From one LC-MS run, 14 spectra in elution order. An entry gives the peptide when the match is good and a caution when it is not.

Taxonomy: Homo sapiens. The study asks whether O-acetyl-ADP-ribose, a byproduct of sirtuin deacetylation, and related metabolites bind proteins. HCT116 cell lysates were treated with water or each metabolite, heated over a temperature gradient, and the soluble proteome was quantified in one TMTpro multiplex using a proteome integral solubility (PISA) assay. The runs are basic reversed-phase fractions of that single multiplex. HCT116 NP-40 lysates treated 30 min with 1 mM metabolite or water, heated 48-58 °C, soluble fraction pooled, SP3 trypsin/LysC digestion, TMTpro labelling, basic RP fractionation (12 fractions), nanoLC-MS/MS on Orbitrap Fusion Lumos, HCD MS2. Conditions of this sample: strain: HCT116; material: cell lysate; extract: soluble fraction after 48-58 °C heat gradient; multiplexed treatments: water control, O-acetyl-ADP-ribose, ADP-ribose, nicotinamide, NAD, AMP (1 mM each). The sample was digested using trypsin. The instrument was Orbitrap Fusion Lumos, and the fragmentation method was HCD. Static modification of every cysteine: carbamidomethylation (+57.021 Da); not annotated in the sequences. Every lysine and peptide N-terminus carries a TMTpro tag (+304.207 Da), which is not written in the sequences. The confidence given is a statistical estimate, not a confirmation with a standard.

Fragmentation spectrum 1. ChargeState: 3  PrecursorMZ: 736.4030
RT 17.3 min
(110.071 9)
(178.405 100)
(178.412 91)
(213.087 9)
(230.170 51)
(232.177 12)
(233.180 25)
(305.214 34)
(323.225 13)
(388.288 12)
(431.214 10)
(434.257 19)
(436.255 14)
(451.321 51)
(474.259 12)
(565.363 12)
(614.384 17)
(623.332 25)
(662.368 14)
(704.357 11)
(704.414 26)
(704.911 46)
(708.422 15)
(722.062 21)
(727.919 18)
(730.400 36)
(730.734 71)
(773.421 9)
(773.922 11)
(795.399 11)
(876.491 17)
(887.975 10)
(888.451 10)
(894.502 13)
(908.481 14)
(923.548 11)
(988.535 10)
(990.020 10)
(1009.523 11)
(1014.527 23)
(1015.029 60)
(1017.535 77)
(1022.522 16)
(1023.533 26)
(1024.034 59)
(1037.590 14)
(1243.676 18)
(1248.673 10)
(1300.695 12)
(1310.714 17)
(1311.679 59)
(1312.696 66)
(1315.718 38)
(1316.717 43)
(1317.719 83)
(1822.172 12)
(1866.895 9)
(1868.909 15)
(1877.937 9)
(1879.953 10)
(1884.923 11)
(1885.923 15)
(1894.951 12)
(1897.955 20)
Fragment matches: 451.321: y1 +K, 894.502: y5, 773.421: y11++, 434.257: b1 +E, 662.368: b3 +VE, 474.259: b5++ +ER, 876.491: y5-H2O, 730.400: p-H2O+++, 730.734: p-NH3+++, 305.214: intact tag, 773.922: y11++ iso1
Possible identities:
#1 EVEERPAPTPW[+15.9949]GSK (35%)

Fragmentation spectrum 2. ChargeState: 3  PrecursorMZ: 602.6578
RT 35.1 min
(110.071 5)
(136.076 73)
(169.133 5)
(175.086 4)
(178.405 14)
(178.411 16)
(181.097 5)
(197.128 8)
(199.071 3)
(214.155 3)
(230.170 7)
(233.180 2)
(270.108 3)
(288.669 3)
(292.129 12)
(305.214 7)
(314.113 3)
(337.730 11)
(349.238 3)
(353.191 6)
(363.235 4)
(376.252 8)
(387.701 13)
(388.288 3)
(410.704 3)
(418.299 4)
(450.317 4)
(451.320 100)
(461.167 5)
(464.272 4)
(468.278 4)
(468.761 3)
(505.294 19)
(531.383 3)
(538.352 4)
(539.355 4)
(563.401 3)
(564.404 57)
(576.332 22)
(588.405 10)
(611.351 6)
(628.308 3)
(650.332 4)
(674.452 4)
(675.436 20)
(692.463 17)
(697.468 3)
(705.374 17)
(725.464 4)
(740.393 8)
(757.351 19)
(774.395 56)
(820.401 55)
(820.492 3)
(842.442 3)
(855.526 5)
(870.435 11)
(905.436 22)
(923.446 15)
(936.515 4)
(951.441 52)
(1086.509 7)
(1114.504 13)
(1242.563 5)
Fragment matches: 451.320: y1 +K, 564.404: y2 +I, 692.463: y3 +Q, 855.526: y4 +Y, 376.252: b1 +A, 505.294: b2 +E, 576.332: b3 +A, 705.374: b4 +E, 820.401: b5 +S[+27.9949], 951.441: b6 +M, 1114.504: b7 +Y, 1242.563: b8 +Q, 674.452: y3-H2O, 675.436: y3-NH3, 923.446: a6, 1086.509: a7, 292.129: YQ internal, 136.076: Imm-Y, 305.214: intact tag
Possible identities:
#1 AEAES[+27.9949]MYQIK (90%)
Molecular formula: C67[13C]14H130N14[15N]4O25S
Theoretical neutral mass: 1804.9526 Da
Share of listed intensity explained: 62%
Cleavages seen: 9 of 9
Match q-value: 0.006

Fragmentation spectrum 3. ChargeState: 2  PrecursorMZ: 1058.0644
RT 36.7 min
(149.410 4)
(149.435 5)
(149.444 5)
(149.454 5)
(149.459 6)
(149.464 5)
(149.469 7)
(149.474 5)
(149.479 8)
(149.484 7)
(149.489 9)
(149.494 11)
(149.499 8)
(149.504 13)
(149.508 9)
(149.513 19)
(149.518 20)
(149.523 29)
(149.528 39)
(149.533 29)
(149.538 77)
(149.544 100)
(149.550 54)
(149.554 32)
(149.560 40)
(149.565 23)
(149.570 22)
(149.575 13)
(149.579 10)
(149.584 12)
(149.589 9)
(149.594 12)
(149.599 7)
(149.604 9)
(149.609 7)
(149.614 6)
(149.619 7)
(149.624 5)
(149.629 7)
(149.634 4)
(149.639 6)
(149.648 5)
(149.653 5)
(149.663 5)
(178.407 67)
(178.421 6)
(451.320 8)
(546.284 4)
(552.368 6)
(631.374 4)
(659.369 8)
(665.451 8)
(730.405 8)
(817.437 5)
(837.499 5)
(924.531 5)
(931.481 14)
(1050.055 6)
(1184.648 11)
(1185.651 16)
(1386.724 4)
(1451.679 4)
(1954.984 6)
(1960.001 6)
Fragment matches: 451.320: y1 +K, 552.368: y2 +T, 665.451: y3 +L, 837.499: y5 +GD, 924.531: y6 +S, 1184.648: y8 +PY, 546.284: b3 +D[-18.0106]GS, 659.369: b4 +L, 730.405: b5 +A, 817.437: b6 +S, 931.481: b7 +N, 631.374: a4
Possible identities:
#1 D[-18.0106]GSLASNPYSGDLTK (25%)
#2 DGS[-18.0106]LASNPYSGDLTK (15%)
The fragments leave the site open.

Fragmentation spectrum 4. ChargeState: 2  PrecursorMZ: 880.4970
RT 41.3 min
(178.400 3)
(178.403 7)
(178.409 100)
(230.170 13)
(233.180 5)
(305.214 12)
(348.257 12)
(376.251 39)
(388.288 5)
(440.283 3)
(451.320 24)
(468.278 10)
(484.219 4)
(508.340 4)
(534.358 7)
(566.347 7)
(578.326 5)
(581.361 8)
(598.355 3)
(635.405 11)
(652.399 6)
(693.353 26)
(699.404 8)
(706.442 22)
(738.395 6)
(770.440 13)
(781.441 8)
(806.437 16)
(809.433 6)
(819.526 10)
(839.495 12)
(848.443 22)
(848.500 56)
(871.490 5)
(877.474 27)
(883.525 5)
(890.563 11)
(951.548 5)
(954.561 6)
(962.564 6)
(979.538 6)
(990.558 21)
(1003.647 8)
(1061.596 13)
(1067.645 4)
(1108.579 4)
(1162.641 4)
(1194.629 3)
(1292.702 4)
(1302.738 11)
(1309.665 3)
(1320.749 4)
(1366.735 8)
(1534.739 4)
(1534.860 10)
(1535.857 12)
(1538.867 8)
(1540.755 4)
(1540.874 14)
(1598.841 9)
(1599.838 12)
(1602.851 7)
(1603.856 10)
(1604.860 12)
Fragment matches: 451.320: y1 +K, 598.355: y2 +M[+15.9949], 699.404: y3 +T, 770.440: y4 +A, 883.525: y5 +I, 954.561: y6 +A, 1067.645: y7 +I, 376.251: b1 +A, 578.326: b2 +W[+15.9949], 693.353: b3 +D, 806.437: b4 +I, 877.474: b5 +A, 990.558: b6 +I, 1061.596: b7 +A, 1162.641: b8 +T, 534.358: y2-CH4SO, 635.405: y3-CH4SO, 706.442: y4-CH4SO, 819.526: y5-CH4SO, 890.563: y6-CH4SO, 1003.647: y7-CH4SO, 1320.749: y9-CH4SO, 1366.735: y9-H2O, 348.257: a1, 962.564: a6, 848.500: p-CH4SO++, 871.490: p-H2O++, 305.214: intact tag
Possible identities:
#1 AW[+15.9949]DIAIATM[+15.9949]K (90%)
Molecular formula: C67[13C]14H132N14[15N]4O22S
Theoretical neutral mass: 1758.9835 Da
Share of listed intensity explained: 51%
Cleavages seen: 9 of 9
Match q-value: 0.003

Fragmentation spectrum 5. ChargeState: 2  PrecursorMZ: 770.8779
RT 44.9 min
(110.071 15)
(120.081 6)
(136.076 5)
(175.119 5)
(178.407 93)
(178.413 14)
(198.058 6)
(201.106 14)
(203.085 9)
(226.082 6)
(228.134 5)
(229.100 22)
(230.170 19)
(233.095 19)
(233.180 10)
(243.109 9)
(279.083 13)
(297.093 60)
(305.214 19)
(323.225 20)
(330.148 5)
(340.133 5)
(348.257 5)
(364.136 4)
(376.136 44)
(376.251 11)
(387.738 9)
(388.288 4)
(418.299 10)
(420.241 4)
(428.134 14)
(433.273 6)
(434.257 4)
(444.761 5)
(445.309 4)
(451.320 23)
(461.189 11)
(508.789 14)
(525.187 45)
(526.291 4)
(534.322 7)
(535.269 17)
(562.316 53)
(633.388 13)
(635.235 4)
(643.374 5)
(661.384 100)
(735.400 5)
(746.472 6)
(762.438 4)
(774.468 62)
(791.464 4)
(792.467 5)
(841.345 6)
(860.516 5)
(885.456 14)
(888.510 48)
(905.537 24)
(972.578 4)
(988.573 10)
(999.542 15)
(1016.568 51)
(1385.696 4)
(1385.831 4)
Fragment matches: 297.093: y2 +M[+15.9949]M, 428.134: y3 +M, 525.187: y4 +P, 376.251: b1 +A, 433.273: b2 +G, 562.316: b3 +E, 661.384: b4 +V, 774.468: b5 +I, 888.510: b6 +N, 1016.568: b7 +Q, 233.095: y2-CH4SO, 279.083: y2-H2O, 364.136: y3-CH4SO, 461.189: y4-CH4SO, 643.374: b4-H2O, 999.542: b7-NH3, 348.257: a1, 534.322: a3, 633.388: a4, 746.472: a5, 860.516: a6, 988.573: a7, 201.106: PM-CO internal, 228.134: IN internal, 229.100: PM internal, 243.109: NQ internal, 376.136: PMM[+15.9949] internal, 305.214: intact tag
Possible identities:
#1 AGEVINQPMM[+15.9949]M (85%)
#2 AGEVINQPMMM[+15.9949] (15%)
The fragments leave the site open.
Molecular formula: C58[13C]7H110N14[15N]2O20S3
Theoretical neutral mass: 1539.7420 Da
Share of listed intensity explained: 63%
Cleavages seen: 9 of 10
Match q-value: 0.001
Peptide ends: one end was not made by the enzyme

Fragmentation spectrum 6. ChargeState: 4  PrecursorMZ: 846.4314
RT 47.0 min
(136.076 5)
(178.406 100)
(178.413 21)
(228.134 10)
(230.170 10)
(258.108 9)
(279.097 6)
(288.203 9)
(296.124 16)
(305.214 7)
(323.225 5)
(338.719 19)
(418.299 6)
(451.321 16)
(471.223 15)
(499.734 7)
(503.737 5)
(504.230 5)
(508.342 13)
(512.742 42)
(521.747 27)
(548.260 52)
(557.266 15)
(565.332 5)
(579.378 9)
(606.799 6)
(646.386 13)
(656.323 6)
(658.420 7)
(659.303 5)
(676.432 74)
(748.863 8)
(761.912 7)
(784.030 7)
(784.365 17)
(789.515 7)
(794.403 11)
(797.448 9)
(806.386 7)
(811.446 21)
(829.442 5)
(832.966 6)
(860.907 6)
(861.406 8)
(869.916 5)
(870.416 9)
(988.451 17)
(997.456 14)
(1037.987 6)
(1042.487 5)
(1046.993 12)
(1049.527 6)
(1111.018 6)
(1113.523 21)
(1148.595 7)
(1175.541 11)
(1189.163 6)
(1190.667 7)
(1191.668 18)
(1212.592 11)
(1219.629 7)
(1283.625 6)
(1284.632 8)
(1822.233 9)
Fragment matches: 451.321: y1 +K, 508.342: y2 +G, 579.378: y3 +A, 676.432: y4 +P, 338.719: y4++, 789.515: y5 +I, 656.323: b10++, 748.863: b12++ +AN, 869.916: b15++ +GGQ, 997.456: b18++ +N[-17.0265]GT, 1046.993: b19++ +V, 1111.018: b20++ +Q, 1175.541: b21++ +E, 658.420: y4-H2O, 1284.632: y22-NH3++, 860.907: b15-H2O++, 861.406: b15-NH3++, 988.451: b18-H2O++, 1037.987: b19-H2O++, 305.214: intact tag, 870.416: b15++ iso1
Possible identities:
#1 GGPPGQFHDNANGGQN[-17.0265]GTVQEIMIPAGK (30%)
#2 GGPPGQFHDNANGGQ[-17.0265]NGTVQEIMIPAGK (10%)
The fragments leave the site open.

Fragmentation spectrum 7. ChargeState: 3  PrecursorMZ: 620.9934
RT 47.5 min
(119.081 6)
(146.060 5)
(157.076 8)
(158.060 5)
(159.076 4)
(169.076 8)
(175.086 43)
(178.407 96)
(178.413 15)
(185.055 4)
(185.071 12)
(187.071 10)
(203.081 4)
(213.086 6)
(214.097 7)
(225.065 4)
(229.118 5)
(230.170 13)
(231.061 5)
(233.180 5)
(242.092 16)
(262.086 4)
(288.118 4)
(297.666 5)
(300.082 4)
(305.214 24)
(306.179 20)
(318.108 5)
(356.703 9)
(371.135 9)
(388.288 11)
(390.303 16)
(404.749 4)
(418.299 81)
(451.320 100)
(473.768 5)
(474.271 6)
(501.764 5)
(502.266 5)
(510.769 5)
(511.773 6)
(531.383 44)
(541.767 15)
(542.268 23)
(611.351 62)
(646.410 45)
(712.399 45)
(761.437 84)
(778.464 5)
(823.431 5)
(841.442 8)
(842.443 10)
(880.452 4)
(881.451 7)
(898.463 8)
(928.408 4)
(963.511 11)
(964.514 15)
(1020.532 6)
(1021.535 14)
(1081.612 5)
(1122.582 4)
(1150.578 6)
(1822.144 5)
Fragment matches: 451.320: y1 +K, 611.351: y2 +C, 306.179: y2++, 712.399: y3 +T, 356.703: y3++, 841.442: y4 +E, 898.463: y5 +G, 418.299: b1 +I, 531.383: b2 +L, 646.410: b3 +D, 761.437: b4 +D, 963.511: b5 +W[+15.9949], 1020.532: b6 +G, 297.666: y2-NH3++, 823.431: y4-H2O, 880.452: y5-H2O, 541.767: y6-H2O++, 390.303: a1, 159.076: GE-CO internal, 187.071: GE internal, 229.118: LD internal, 231.061: DD internal, 262.086: TC internal, 288.118: GET internal, 318.108: DW[+15.9949] internal, 305.214: intact tag
Possible identities:
#1 ILDDW[+15.9949]GETCK (90%)
Molecular formula: C69[13C]14H131N15[15N]4O26S
Theoretical neutral mass: 1859.9584 Da
Share of listed intensity explained: 60%
Cleavages seen: 9 of 9
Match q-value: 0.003

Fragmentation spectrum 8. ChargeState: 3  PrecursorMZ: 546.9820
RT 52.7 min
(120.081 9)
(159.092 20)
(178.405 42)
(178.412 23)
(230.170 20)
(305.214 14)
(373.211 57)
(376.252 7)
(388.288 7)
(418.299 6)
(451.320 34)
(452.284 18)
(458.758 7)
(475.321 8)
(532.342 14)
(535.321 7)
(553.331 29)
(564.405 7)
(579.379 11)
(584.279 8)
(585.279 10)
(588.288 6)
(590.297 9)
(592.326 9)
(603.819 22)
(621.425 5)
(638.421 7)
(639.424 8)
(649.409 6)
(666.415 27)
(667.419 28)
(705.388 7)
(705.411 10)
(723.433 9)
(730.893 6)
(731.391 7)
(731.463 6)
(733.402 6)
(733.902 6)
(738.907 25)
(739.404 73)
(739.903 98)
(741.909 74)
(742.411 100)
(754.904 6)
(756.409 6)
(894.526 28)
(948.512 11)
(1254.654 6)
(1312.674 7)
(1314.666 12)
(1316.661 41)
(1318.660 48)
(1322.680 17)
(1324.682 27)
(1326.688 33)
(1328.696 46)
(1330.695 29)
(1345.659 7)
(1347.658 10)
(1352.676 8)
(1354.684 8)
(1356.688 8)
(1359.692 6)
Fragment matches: 451.320: y1 +K, 723.433: y4 +SQG, 452.284: b1 +F, 553.331: b2 +T, 666.415: b3 +I, 535.321: b2-H2O, 638.421: a3, 120.081: Imm-F, 305.214: intact tag
Possible identities:
#1 FTILDSQGK, carrying a sodium ion in place of a proton (+21.982 Da) at an undetermined site (40%)

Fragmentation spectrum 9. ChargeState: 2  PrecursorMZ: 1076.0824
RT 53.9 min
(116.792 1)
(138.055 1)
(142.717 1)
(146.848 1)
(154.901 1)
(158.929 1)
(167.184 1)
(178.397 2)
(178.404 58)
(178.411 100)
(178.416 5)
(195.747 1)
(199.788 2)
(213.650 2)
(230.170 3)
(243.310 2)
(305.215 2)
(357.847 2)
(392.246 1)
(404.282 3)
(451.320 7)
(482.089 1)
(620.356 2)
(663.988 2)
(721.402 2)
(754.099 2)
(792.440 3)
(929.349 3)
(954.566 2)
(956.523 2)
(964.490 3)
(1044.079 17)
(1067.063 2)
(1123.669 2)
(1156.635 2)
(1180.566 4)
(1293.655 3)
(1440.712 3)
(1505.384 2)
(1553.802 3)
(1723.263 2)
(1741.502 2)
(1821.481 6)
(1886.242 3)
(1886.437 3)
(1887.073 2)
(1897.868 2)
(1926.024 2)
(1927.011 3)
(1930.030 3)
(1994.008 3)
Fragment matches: 451.320: y1 +K, 392.246: b1 +S, 620.356: b3 +VE, 721.402: b4 +T, 792.440: b5 +A, 964.490: b7 +GD, 1180.566: b9 +SE, 1293.655: b10 +L, 1440.712: b11 +F, 1553.802: b12 +L, 954.566: y5-NH3, 1123.669: y7-CH4SO, 1044.079: p-CH4SO++, 1067.063: p-H2O++, 305.215: intact tag
Possible identities:
#1 SVETAGDSELFLM[+15.9949]K (90%)
Molecular formula: C82[13C]14H157N17[15N]4O31S
Theoretical neutral mass: 2150.1426 Da
Share of listed intensity explained: 19%
Cleavages seen: 10 of 13
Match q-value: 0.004
Peptide ends: one end was not made by the enzyme

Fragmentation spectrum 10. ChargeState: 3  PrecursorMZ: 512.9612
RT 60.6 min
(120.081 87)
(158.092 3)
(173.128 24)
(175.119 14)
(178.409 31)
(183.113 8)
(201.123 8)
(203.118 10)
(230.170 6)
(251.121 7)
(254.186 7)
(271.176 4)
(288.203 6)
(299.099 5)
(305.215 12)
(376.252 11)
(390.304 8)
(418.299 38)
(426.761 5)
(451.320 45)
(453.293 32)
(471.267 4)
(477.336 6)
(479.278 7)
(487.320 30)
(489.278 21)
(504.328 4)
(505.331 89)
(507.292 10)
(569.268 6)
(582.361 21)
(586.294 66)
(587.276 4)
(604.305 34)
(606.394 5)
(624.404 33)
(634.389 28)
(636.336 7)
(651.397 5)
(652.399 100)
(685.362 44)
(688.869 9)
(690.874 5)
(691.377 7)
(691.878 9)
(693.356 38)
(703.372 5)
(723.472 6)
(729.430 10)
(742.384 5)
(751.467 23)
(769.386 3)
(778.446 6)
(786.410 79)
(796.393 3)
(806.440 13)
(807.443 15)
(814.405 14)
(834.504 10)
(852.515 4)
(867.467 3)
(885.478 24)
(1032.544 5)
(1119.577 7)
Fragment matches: 175.119: y1 +R, 288.203: y2 +L, 489.278: y4 +SN, 586.294: y5 +D[-18.0106], 685.362: y6 +V, 786.410: y7 +T, 885.478: y8 +V, 1032.544: y9 +F, 1119.577: y10 +S, 418.299: b1 +L, 505.331: b2 +S, 652.399: b3 +F, 751.467: b4 +V, 852.515: b5 +T, 158.092: y1-NH3, 271.176: y2-NH3, 471.267: y4-H2O, 569.268: y5-NH3, 769.386: y7-NH3, 867.467: y8-H2O, 487.320: b2-H2O, 634.389: b3-H2O, 834.504: b5-H2O, 390.304: a1, 477.336: a2, 624.404: a3, 723.472: a4, 173.128: VT-CO internal, 183.113: VT-H2O internal, 201.123: VT internal, 299.099: D[-18.0106]SN internal, 120.081: Imm-F, 305.215: intact tag
Possible identities:
#1 LSFVTVD[-18.0106]SNLR (85%)
Molecular formula: C63[13C]7H114N16[15N]2O20
Theoretical neutral mass: 1535.8632 Da
Share of listed intensity explained: 67%
Cleavages seen: 9 of 10
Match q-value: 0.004

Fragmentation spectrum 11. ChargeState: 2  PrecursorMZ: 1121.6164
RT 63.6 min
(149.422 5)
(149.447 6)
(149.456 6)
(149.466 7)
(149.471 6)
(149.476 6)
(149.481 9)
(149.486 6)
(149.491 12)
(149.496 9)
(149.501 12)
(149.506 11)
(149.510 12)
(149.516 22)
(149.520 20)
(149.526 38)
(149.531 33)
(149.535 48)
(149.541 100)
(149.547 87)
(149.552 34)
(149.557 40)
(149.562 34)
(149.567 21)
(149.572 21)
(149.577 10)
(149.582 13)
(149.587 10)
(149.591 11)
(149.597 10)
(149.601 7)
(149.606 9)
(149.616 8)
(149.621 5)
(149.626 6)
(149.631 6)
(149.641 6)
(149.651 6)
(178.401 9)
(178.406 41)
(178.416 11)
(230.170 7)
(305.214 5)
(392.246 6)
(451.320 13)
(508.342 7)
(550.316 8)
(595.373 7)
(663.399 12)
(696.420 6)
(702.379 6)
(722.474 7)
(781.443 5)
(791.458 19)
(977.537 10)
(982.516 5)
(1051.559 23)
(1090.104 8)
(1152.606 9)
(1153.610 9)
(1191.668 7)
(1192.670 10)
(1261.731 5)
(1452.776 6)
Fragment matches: 451.320: y1 +K, 508.342: y2 +G, 595.373: y3 +S, 696.420: y4 +T, 1051.559: y7 +PEQ[+0.9840], 1152.606: y8 +T, 392.246: b1 +S, 550.316: b3 +SA, 663.399: b4 +L, 791.458: b5 +Q, 977.537: b6 +W, 1191.668: b8 +LT, 305.214: intact tag, 1153.610: y8 iso1
Possible identities:
#1 SSALQWLTPEQ[+0.9840]TSGK (85%)
Molecular formula: C87[13C]14H162N20[15N]4O32
Theoretical neutral mass: 2241.2138 Da
Share of listed intensity explained: 14%
Cleavages seen: 11 of 14
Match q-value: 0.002

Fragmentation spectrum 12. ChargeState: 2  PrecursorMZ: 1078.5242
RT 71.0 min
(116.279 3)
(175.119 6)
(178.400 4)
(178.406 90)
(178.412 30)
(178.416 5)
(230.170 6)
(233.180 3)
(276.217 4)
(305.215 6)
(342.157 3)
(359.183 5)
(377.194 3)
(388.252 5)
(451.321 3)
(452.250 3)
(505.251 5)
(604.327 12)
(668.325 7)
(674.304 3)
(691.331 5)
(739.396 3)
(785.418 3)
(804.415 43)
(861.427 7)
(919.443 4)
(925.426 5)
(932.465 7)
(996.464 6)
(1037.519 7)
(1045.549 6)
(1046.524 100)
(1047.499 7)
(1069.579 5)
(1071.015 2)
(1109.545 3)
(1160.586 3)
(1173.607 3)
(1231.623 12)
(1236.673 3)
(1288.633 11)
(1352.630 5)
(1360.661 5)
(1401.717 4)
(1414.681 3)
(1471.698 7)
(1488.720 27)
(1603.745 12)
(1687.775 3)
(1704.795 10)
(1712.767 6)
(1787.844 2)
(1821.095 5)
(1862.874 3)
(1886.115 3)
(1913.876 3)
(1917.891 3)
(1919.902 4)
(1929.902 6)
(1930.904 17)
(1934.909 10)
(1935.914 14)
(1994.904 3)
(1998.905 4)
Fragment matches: 175.119: y1 +R, 377.194: y2 +W[+15.9949], 505.251: y3 +Q, 691.331: y4 +W, 804.415: y5 +L, 919.443: y6 +D, 1047.499: y7 +Q, 1160.586: y8 +I, 1231.623: y9 +A, 1360.661: y10 +E, 1488.720: y11 +Q, 1603.745: y12 +D, 1704.795: y13 +T, 452.250: b1 +M[+15.9949], 668.325: b3 +TD, 925.426: b5 +QE, 996.464: b6 +A, 1109.545: b7 +I, 1352.630: b9 +QD, 359.183: y2-H2O, 674.304: y4-NH3, 1471.698: y11-NH3, 1687.775: y13-NH3, 604.327: b3-CH4SO, 861.427: b5-CH4SO, 932.465: b6-CH4SO, 1045.549: b7-CH4SO, 1173.607: b8-CH4SO, 1288.633: b9-CH4SO, 1401.717: b10-CH4SO, 1046.524: p-CH4SO++, 305.215: intact tag
Possible identities:
#1 M[+15.9949]TDQEAIQDLWQW[+15.9949]R (90%)
Molecular formula: C88[13C]7H143N23[15N]2O30S
Theoretical neutral mass: 2155.0329 Da
Share of listed intensity explained: 57%
Cleavages seen: 13 of 13
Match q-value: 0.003

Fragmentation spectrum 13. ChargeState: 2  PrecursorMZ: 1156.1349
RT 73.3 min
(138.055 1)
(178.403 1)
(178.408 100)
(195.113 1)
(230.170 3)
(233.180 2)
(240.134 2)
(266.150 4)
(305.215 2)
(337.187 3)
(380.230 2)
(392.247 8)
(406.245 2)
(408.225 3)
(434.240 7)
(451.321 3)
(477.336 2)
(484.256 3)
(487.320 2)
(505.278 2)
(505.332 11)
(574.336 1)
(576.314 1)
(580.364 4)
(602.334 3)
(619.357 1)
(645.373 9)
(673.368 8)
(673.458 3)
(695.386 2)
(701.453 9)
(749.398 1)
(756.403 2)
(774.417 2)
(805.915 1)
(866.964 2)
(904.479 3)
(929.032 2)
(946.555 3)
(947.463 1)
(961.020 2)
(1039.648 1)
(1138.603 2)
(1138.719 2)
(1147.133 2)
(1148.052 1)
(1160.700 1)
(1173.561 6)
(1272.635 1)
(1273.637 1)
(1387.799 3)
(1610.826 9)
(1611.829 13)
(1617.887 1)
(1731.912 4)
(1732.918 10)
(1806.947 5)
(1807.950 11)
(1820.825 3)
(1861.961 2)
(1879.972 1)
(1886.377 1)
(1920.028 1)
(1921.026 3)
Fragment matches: 451.321: y1 +K, 580.364: y2 +E, 695.386: y3 +D, 947.463: y5 +TE[+21.9819], 1173.561: y7 +PE, 1272.635: y8 +V, 1610.826: y11 +PQL, 805.915: y11++, 1806.947: y13 +PV, 1920.028: y14 +L, 392.247: b1 +S, 505.332: b2 +L, 701.453: b4 +PV, 1039.648: b7 +PQL, 1138.719: b8 +V, 1731.912: b13, 487.320: b2-H2O, 477.336: a2, 673.458: a4, 1147.133: p-H2O++, 305.215: intact tag, 1273.637: y8 iso1, 1611.829: y11 iso1, 1807.950: y13 iso1, 1921.026: y14 iso1
Possible identities:
#1 SLPVPQLVPETEDEK plus a sodium ion in place of a proton (+21.982 Da), site not determined (90%)

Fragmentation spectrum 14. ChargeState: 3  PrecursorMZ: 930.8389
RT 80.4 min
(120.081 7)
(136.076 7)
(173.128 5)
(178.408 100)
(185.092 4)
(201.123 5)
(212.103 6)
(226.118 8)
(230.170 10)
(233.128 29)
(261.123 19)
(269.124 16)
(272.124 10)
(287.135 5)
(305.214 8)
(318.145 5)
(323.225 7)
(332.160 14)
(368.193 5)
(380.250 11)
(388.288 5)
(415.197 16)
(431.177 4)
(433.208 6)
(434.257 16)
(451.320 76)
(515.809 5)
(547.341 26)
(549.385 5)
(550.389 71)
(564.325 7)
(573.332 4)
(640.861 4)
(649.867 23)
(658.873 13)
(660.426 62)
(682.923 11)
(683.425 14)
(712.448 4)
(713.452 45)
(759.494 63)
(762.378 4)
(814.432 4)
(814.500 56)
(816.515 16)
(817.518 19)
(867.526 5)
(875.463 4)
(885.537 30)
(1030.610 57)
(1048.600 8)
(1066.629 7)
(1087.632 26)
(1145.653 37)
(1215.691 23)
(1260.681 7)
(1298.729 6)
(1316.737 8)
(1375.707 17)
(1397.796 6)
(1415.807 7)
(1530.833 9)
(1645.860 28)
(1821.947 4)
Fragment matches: no ion series assigned
Possible identities: not identified